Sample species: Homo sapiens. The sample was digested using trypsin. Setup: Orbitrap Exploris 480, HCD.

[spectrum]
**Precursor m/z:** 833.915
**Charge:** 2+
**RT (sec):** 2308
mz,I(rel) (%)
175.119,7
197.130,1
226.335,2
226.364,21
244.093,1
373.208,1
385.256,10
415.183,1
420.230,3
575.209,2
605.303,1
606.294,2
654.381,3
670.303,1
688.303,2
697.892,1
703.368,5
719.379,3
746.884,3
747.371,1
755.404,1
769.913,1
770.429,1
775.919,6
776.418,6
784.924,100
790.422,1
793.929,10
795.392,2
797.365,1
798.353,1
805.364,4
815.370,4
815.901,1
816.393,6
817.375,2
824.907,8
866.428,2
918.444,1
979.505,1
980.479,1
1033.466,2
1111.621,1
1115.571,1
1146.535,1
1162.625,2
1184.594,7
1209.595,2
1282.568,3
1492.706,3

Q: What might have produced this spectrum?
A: {"SSSPVTELASRS(+79.97)PIR": "confident"}

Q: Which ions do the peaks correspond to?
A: {"175.119": "y1", "385.256": "y3", "795.392": "y6", "866.428": "y7", "979.505": "y8", "1209.595": "y10", "605.303": "y10^2+", "703.368": "y12^2+", "746.884": "y13^2+", "688.303": "b7", "1115.571": "b11", "1282.568": "b12", "1492.706": "b14", "1111.621": "y10-H3PO4", "654.381": "y12-H3PO4^2+", "697.892": "y13-H3PO4^2+", "244.093": "b3-H2O", "670.303": "b7-H2O", "1184.594": "b12-H3PO4", "784.924": "precursor-H3PO4^2+", "824.907": "precursor-H2O^2+", "197.130": "int(PV)"}